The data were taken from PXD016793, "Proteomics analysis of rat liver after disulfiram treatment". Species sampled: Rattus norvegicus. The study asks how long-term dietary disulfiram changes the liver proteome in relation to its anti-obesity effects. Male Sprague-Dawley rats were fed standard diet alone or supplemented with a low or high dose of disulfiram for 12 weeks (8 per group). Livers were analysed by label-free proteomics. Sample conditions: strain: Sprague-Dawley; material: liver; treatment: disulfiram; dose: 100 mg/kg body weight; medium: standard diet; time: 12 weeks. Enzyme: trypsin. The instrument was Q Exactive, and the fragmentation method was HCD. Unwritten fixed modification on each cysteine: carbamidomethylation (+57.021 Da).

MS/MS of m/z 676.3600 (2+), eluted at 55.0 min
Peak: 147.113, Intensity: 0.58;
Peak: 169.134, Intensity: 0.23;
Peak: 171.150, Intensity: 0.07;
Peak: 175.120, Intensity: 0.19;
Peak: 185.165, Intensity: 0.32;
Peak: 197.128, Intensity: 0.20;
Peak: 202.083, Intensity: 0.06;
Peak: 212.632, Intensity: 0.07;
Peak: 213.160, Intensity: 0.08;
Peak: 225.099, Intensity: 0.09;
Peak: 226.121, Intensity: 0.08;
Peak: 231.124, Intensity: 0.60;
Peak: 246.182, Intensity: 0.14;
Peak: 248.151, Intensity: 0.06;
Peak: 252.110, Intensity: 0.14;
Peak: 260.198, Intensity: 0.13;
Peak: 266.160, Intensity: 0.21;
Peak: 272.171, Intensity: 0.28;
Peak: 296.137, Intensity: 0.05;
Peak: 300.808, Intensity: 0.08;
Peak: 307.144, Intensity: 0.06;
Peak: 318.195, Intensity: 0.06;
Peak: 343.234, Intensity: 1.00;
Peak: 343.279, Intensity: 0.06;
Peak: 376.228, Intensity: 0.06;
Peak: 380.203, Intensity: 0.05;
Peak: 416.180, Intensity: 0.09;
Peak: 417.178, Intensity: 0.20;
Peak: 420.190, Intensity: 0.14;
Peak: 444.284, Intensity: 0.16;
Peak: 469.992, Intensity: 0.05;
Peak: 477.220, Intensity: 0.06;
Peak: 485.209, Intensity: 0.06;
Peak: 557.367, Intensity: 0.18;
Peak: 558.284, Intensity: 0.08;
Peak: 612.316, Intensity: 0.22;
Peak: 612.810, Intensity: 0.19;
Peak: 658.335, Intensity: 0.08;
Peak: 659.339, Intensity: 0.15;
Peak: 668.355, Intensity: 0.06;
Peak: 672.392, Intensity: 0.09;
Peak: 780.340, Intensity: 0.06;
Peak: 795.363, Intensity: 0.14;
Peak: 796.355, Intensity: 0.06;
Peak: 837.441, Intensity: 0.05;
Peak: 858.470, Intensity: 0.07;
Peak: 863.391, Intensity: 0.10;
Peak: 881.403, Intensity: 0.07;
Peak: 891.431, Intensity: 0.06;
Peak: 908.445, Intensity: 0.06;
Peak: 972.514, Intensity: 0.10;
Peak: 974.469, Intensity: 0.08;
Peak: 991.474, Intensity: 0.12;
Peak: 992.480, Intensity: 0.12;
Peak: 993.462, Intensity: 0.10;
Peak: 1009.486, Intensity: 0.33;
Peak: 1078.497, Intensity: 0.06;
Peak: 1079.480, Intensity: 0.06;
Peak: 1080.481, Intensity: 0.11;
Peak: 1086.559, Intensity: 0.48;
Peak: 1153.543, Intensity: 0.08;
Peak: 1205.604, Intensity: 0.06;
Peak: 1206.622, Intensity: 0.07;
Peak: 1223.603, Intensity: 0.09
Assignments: y1 +K = 147.113; y2 +V = 246.182; y3 +P = 343.234; y4 +T = 444.284; y5 +L = 557.367; y6 +D = 672.392; y7 +W = 858.470; y8 +N = 972.514; y9 +N = 1086.559; y10 +H = 1223.603; y10 2+ = 612.316; b2 +KH = 266.160; b3 +N = 380.203; b6 +NWD = 795.363; b7 +L = 908.445; b8 +T = 1009.486; b10 +PV = 1205.604; b2-H2O = 248.151; b4-NH3 = 477.220; b8-H2O = 991.474; PV-CO internal = 169.134; PV internal = 197.128; HN internal = 252.110; b8-H2O 13C = 992.480
Rank 1: KHNNWDLTPVK (confidence 99%)
PTMs: none | Formula: C61H94N18O17 | Matched intensity: 53% | Protein: Serum paraoxonase/lactonase 3 (Pon3, Q68FP2) | Position in protein: 249-259 | Organism: Rattus norvegicus